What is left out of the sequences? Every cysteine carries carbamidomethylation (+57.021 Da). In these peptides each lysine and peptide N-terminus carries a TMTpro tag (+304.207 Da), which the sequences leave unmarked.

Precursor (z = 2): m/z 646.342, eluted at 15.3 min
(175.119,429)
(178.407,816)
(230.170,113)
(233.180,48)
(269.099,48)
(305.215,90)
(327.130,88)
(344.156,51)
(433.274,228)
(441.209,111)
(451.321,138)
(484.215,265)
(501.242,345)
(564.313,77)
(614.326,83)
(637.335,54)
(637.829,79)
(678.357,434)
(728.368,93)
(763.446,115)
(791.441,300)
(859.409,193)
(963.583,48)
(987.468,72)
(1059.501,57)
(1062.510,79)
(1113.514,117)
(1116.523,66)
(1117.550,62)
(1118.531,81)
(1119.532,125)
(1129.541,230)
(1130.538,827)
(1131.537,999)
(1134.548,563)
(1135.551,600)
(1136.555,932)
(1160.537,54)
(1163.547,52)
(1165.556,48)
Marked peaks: 175.12: y1, 305.22: tag ion, 327.13: internal PGGD, 433.27: b1, 484.22: y5-NH3, 501.24: y5, 564.31: b2, 614.33: y6, 637.34: precursor-H2O 2+, 637.83: precursor-NH3 2+, 678.36: b3, 728.37: y7, 763.45: a4, 791.44: b4, 859.41: y8
Hits: {"QMNIPGGDR": "confident, 99%"}
Formula: C47[13C]7H91N15[15N]2O17S | Theoretical neutral mass: 1290.6675 Da | Cleavages seen: 5 of 8 | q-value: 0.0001 | Source protein: Testin (TES, Q9UGI8) | Species: Homo sapiens | Neutral mass: 1290.669 Da | Order not shown by the fragments: P5-D8

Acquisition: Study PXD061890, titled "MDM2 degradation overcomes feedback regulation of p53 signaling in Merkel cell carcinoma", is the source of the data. The sample originates from Homo sapiens. Proteins were proteolysed with trypsin. The peptide ions were fragmented by HCD; the mass spectrometer was Orbitrap Fusion Lumos.